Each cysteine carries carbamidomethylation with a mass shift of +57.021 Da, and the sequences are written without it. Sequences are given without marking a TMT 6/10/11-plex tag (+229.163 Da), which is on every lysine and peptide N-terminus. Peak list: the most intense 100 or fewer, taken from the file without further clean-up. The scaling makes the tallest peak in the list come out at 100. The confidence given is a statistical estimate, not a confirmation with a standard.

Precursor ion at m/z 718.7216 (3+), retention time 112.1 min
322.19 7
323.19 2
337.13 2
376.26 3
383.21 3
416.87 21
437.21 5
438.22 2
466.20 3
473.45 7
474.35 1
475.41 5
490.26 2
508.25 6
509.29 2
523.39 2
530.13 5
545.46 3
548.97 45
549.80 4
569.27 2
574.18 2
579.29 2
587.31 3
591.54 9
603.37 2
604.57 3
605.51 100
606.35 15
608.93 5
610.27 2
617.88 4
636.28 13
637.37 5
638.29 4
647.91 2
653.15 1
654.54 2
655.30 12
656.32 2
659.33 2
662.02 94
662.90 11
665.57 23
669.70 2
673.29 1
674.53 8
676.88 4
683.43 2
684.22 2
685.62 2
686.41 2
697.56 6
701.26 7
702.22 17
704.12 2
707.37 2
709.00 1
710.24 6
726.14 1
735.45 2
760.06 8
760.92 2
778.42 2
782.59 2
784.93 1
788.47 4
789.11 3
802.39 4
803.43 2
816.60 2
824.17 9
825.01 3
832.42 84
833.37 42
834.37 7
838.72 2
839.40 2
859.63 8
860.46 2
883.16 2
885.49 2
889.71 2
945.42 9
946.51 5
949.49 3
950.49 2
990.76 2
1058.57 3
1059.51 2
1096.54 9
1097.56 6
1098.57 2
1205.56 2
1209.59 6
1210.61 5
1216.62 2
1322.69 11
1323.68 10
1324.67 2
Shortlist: {"LAMQEFM[+15.9949]ILPVGAAN[+0.9840]FR": "95%"}
Formula: C95[13C]4H157N22[15N]O26S2; Cleavages seen: 12 of 16; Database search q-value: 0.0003; Organism: Homo sapiens; Measured neutral mass: 2153.143 Da; Stretches of unproven order: L1-M3, Q4-E5, F16-R17
Fragment ions: y2 at 322.19; y8²⁺ at 416.87; y3 at 437.21; y3 13C at 438.22; y9²⁺ at 473.45; y4 at 508.25; y4 13C at 509.29; b3 at 545.46; b7²⁺ at 548.97; y5 at 579.29; y11²⁺ at 603.37; b8²⁺ at 605.51; y6 at 636.28; y6 13C at 637.37; b4-H2O at 655.30; b4-H2O 13C at 656.32; b9²⁺ at 662.02; y12²⁺ at 676.88; y7 at 735.45; b11²⁺ at 760.06; b12²⁺ at 788.47; b5 at 802.39; b5 13C at 803.43; b13²⁺ at 824.17; y8 at 832.42; y8 13C at 833.37; b14²⁺ at 859.63; y9 at 945.42; y9 13C at 946.51; b6 at 949.49; y10 at 1058.57; y10 13C at 1059.51; b7 at 1096.54; b7 13C at 1097.56; b8 at 1209.59; b8 13C at 1210.61; b9 at 1322.69; b9 13C at 1323.68

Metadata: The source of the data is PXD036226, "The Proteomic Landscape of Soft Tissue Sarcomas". The specimen is from Homo sapiens. Sample details: material: formalin-fixed paraffin-embedded tumour tissue; clinical group: soft tissue sarcoma; mixed: 10 sarcoma patient samples plus pooled reference; fraction: high-pH fraction 04. Digestion was done with trypsin. How were the spectra acquired? On Orbitrap Fusion Lumos, using CID. Fragments were measured at unit resolution, so match them within 0.5 m/z.